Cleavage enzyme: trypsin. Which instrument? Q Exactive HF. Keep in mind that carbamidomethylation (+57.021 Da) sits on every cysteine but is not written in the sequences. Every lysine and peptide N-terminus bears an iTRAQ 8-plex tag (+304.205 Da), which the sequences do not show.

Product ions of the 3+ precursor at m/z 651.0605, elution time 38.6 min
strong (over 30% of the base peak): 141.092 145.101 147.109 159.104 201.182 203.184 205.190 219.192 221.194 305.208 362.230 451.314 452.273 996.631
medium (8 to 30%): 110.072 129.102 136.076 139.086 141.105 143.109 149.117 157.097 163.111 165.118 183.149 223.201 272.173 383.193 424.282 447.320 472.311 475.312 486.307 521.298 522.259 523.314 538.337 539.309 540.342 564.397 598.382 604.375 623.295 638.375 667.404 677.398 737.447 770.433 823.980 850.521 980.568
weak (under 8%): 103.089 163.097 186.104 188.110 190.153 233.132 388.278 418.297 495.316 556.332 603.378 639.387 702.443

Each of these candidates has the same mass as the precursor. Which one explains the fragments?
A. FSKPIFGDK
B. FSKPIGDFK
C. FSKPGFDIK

FSKPIGDFK, option B. Ion types: b and y; matched: 6 for A, 8 for B and 6 for C.

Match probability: 0.99
Peak labels:
tag ion 305.208
a1 424.282
y1 451.314
b1 452.273
b3++ 486.307
b2-H2O 521.298
b2 539.309
y2 598.382
b7++ 677.398
y4 770.433
y6 980.568